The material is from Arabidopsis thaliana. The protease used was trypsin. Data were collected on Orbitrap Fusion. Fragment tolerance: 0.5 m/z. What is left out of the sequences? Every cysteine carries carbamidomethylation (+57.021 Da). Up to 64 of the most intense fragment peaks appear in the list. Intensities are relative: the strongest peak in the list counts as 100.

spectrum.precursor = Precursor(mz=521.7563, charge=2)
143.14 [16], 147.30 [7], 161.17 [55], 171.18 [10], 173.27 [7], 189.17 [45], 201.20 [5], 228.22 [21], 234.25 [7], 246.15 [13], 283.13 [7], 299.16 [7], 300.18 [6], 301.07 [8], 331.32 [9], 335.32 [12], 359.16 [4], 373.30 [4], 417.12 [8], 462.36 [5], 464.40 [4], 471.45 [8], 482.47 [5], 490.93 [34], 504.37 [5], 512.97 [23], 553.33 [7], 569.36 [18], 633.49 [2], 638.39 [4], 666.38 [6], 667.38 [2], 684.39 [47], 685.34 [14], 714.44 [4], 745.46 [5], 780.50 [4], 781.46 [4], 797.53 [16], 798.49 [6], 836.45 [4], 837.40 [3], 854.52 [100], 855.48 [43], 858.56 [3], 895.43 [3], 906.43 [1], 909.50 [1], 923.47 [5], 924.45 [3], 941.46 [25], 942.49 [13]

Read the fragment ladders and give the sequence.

At charge 2+, a precursor m/z of 521.7563 gives a neutral mass of 1041.498 Da.

y ladder (C-terminus first), start = water + proton (19.018):
y1 147.30: +128.28 = K/Q
y2 234.25: +86.95 = S
y3 335.32: +101.07 = T
y4 482.47: +147.15 = F
y5 569.36: +86.89 = S
y6 684.39: +115.03 = D
y7 797.53: +113.14 = L/I
y8 854.52: +56.99 = G
y9 941.46: +86.94 = S
From: last y ion; to: whole peptide (MH+); difference: 101.05 = T

b ladder from the N-terminus, baseline proton = 1.007:
b2 189.17: +188.16 = perhaps G + M, or S + T (order unknown)
b3 246.15: +56.98 = G
b4 359.16: +113.01 = L/I

TSGLDSFTSK is the matched peptide, and its calculated mass is 1041.498 Da. The masses do not tell L from I or K from Q, so that choice is not read from the ladders.

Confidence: 99%
Peak annotations:
ion	m/z
y1 +K	147.30
y2 +S	234.25
y3 +T	335.32
y4 +F	482.47
y5 +S	569.36
y6 +D	684.39
y7 +L	797.53
y8 +G	854.52
y9 +S	941.46
y9(2+)	471.45
b2 +TS	189.17
b3 +G	246.15
b4 +L	359.16
y4-18	464.40
y6-18	666.38
y7-17	780.50
y8-18	836.45
y9-18	923.47
b2-18	171.18
b3-18	228.22
a2	161.17
a4	331.32
precursor-18(2+)	512.97
y6+i	685.34
y7+i	798.49
y8+i	855.48
y9+i	942.49